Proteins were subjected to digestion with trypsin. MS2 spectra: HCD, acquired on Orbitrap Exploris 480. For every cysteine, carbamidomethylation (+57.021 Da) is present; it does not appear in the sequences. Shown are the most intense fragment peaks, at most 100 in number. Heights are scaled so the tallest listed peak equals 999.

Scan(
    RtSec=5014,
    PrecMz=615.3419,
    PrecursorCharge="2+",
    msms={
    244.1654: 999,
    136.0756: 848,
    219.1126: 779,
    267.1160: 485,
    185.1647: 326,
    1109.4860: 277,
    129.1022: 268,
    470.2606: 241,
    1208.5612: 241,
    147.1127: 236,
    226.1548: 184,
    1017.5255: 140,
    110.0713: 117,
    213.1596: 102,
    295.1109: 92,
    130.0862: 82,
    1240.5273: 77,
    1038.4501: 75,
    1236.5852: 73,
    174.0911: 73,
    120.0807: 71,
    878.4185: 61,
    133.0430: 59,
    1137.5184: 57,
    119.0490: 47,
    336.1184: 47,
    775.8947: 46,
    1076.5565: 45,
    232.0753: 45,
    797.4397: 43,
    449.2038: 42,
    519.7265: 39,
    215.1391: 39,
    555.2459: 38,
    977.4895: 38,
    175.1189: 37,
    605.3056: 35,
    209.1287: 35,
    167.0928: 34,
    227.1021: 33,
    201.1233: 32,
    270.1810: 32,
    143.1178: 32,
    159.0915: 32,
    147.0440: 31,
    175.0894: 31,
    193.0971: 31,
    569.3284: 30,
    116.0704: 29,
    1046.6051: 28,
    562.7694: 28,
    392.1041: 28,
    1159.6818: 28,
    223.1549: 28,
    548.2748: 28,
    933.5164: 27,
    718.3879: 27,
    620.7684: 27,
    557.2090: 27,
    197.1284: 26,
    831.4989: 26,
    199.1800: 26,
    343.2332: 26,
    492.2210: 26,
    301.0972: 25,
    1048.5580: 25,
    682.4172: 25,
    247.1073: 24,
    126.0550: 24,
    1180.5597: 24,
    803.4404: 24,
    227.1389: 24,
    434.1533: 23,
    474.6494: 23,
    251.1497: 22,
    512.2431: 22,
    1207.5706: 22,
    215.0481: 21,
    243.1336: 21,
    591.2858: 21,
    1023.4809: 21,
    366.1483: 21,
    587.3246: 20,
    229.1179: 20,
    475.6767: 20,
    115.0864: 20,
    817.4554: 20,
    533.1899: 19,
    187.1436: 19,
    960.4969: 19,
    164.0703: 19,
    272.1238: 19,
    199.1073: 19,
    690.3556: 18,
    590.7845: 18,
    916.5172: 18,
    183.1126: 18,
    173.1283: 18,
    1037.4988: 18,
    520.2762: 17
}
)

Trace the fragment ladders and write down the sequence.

Precursor m/z = 615.3419, charge = 2+, neutral mass = 1228.669 Da.

With water plus a proton (19.018) as the starting point, the y ladder from the C-terminus reads:
y1 147.1127: +128.0949 = K
y2 244.1654: +97.0527 = P
y4 470.2606: +226.0952 = a gap, perhaps E + P
y5 569.3284: +99.0678 = V
y6 682.4172: +113.0888 = L/I
y7 797.4397: +115.0225 = D
y8 960.4969: +163.0572 = Y
y9 1017.5255: +57.0286 = G
The gap from the last y ion to the whole peptide (MH+) is 212.15, which corresponds to a gap, perhaps L/I + V

b ions: N-terminus first, starting mass one proton (1.007):
b2 213.1596: +212.1523 = a gap, perhaps L/I + V
b3 270.1810: +57.0214 = G
b5 548.2748: +278.0938 = a gap, perhaps D + Y, or F + M, or M + M(+15.99)

These singly charged ions give only part of the sequence: <212.1523>GYDLV<226.0952>PK. Mass does not tell L from I, so L stands for either.

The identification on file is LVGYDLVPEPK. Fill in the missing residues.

- LV: calculated 212.152, observed 212.1523
- PE: calculated 226.095, observed 226.0952
The whole peptide comes to 1228.670 Da, against 1228.669 measured.

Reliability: near certain, 99%
Explained peaks:
mz,ion
244.1654,y2
136.0756,immonium Y
185.1647,a2
129.1022,y1-H2O
470.2606,y4
147.1127,y1
226.1548,y2-H2O
1017.5255,y9
213.1596,b2
130.0862,y1-NH3
336.1184,internal GYD
797.4397,y7
449.2038,internal GYDL
270.1810,b3
569.3284,y5
548.2748,b5
682.4172,y6
227.1389,y2-NH3
960.4969,y8
520.2762,a5